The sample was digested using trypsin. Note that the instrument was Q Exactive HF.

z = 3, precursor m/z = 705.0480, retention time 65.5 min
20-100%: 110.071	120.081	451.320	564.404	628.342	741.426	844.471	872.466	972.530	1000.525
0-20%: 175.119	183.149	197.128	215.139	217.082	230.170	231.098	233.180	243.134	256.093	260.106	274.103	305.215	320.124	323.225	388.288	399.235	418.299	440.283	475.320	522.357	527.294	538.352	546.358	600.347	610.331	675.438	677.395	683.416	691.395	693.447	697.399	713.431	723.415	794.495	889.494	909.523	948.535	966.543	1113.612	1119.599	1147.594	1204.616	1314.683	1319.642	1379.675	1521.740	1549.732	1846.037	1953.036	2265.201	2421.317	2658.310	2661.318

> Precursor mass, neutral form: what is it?
Neutral mass: 2112.122 Da; formula: (m/z − 1.00728) × 3.

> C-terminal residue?
Lysine (K)

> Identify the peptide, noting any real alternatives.
REIQTLMQFGDTEIK(+304.21)
ID confidence: almost certain, 99%

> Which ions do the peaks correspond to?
[(120.081, "immonium F"), (197.128, "int. TL-H2O"), (215.139, "int. TL"), (217.082, "int. DT"), (231.098, "int. TE"), (243.134, "int. EI"), (256.093, "int. GDT-H2O"), (260.106, "int. MQ"), (274.103, "int. GDT"), (305.215, "cleaved tag"), (320.124, "int. FGD"), (399.235, "b3+"), (451.320, "y1+"), (527.294, "b4+"), (564.404, "y2+"), (600.347, "a5+"), (610.331, "b5-H2O+"), (628.342, "b5+"), (675.438, "y3-H2O+"), (693.447, "y3+"), (713.431, "a6+"), (723.415, "b6-H2O+"), (741.426, "b6+"), (794.495, "y4+"), (844.471, "a7+"), (872.466, "b7+"), (909.523, "y5+"), (948.535, "y6-H2O+"), (966.543, "y6+"), (972.530, "a8+"), (1000.525, "b8+"), (1113.612, "y7+"), (1119.599, "a9+"), (1147.594, "b9+"), (1204.616, "b10+"), (1319.642, "b11+"), (1521.740, "a13+"), (1549.732, "b13+")]

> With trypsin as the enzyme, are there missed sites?
1 missed, following R1.